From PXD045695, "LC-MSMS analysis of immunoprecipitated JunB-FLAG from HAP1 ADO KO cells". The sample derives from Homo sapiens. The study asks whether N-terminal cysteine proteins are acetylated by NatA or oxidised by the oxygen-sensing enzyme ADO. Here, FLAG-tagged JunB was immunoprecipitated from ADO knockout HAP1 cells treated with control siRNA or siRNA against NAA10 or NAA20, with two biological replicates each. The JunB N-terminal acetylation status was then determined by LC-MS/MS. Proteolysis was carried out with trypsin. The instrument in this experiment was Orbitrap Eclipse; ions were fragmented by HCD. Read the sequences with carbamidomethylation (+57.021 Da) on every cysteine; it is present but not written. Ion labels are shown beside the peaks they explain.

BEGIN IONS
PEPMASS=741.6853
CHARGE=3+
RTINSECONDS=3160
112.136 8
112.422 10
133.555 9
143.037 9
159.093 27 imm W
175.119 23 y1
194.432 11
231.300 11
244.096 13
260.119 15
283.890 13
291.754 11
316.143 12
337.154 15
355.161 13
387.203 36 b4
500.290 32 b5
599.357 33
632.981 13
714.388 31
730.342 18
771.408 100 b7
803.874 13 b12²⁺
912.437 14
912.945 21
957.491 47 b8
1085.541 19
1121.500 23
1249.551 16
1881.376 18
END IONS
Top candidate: ALAMLRDWCRWM[Oxidation]GANAER - 85%
Intensity explained: 44%
Protein: Paraneoplastic antigen Ma6E (PNMA6E, A0A0J9YXQ4)
Observed mass: 2222.034 Da
Residues whose order the peaks leave open: A1-M4, R6-D7, C9-M12, G13-E17